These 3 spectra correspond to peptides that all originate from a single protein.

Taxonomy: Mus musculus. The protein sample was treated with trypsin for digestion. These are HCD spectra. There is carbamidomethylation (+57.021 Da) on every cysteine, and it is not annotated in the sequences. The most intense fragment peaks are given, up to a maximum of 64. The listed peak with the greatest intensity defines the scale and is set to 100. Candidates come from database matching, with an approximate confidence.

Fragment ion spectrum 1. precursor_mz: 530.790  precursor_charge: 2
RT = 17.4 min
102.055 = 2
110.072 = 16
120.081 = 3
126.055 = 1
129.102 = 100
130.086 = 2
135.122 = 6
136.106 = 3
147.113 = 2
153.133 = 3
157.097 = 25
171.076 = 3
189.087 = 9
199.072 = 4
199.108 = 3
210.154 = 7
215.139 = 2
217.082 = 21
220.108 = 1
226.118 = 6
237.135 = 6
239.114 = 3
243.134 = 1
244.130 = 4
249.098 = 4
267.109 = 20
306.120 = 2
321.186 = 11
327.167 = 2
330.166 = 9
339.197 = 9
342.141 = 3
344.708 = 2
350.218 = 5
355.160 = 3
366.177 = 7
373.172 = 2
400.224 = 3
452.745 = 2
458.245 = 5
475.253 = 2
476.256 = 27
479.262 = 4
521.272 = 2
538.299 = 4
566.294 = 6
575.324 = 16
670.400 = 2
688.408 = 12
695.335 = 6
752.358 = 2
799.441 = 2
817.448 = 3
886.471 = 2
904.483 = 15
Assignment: GVSEIVHEGK(+6)
Confidence in the match: 99%
Annotated peaks: 153.133 = y1 | 210.154 = y2 | 339.197 = y3 | 476.256 = y4 | 575.324 = y5 | 688.408 = y6 | 344.708 = y6++ | 817.448 = y7 | 904.483 = y8 | 452.745 = y8++ | 157.097 = b2 | 244.130 = b3 | 373.172 = b4 | 135.122 = y1-H2O | 136.106 = y1-NH3 | 321.186 = y3-H2O | 458.245 = y4-H2O | 670.400 = y6-H2O | 799.441 = y7-H2O | 400.224 = y7-H2O++ | 886.471 = y8-H2O | 226.118 = b3-H2O | 355.160 = b4-H2O | 129.102 = a2 | 189.087 = int SE-CO | 199.072 = int SE-H2O | 215.139 = int EI-CO | 217.082 = int SE | 237.135 = int VH | 239.114 = int HE-CO | 243.134 = int EI | 249.098 = int HE-H2O | 267.109 = int HE | 330.166 = int SEI | 350.218 = int IVH | 366.177 = int VHE | 479.262 = int EIVH | 102.055 = imm E | 110.072 = imm H

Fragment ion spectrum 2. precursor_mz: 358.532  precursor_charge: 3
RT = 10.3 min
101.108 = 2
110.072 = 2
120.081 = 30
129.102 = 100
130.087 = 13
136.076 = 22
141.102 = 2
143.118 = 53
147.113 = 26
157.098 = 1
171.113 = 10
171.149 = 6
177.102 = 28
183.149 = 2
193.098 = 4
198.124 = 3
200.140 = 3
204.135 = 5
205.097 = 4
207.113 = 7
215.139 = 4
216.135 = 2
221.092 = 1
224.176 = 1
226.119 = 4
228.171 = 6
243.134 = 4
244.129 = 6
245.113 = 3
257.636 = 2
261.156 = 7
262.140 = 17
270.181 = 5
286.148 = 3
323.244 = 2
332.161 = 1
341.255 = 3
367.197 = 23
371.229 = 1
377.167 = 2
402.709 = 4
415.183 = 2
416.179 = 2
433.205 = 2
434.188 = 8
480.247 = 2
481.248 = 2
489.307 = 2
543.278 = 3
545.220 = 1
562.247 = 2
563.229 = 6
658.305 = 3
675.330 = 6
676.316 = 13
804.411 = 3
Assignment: AVVKLEGDN(deam)K
Confidence in the match: 99%
Annotated peaks: 147.113 = y1 | 262.140 = y2 | 377.167 = y3 | 434.188 = y4 | 563.229 = y5 | 676.316 = y6 | 804.411 = y7 | 402.709 = y7++ | 171.113 = b2 | 270.181 = b3 | 129.102 = y1-H2O | 130.087 = y1-NH3 | 244.129 = y2-H2O | 245.113 = y2-NH3 | 416.179 = y4-H2O | 545.220 = y5-H2O | 658.305 = y6-H2O | 143.118 = a2 | 341.255 = int VKL | 371.229 = int KLE | 415.183 = int LEGD | 101.108 = imm K

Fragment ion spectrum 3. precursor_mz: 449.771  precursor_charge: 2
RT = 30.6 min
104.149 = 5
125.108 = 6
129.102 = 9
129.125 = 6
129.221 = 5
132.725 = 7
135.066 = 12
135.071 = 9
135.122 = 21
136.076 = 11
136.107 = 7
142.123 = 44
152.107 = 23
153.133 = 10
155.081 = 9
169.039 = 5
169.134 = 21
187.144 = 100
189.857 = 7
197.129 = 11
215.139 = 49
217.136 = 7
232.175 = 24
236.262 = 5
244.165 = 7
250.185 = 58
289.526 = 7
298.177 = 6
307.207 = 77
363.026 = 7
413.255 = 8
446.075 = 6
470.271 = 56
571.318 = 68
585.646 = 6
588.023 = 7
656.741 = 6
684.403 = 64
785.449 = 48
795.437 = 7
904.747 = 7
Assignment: LTITYGPK(+6)
Confidence in the match: 99%
Annotated peaks: 153.133 = y1 | 250.185 = y2 | 307.207 = y3 | 470.271 = y4 | 571.318 = y5 | 684.403 = y6 | 785.449 = y7 | 215.139 = b2 | 135.122 = y1-H2O | 136.107 = y1-NH3 | 232.175 = y2-H2O | 197.129 = b2-H2O | 187.144 = a2 | 155.081 = int GP | 136.076 = imm Y

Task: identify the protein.
Fatty acid-binding protein, liver (Fabp1, P12710).

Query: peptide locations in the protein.
GVSEIVHEGK (37-46), LTITYGPK (50-57), AVVKLEGDNK (81-90).

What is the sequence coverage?
Coverage 22% (28/127 residues).